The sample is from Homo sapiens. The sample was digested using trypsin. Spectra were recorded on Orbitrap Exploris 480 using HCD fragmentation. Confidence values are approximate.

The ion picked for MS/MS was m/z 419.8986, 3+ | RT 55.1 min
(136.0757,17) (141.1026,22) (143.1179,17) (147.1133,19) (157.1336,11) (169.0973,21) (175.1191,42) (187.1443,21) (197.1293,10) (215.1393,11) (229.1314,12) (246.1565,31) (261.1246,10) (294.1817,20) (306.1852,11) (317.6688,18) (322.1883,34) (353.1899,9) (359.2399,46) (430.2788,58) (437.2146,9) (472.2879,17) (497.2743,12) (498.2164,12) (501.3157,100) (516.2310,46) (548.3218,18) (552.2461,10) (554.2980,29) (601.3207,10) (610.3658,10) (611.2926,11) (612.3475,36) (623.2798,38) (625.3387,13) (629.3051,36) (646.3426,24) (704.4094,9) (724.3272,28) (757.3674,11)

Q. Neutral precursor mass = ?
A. In daltons, 1256.674, from (m/z − 1.00728) × 3.

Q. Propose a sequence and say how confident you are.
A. KEEELQAALAR (confident)

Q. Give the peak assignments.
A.
175.1191 → y1
229.1314 → y2-17
246.1565 → y2
359.2399 → y3
430.2788 → y4
498.2164 → b4-18
501.3157 → y5
516.2310 → b4
612.3475 → y6-17
757.3674 → b6

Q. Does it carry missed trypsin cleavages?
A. The missed-cleavage count is 1, with no cut after K1.

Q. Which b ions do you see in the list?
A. b4 and b6.

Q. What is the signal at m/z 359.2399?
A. The signal at m/z 359.2399 corresponds to y3, namely the last 3 residues (LAR), charge 1+.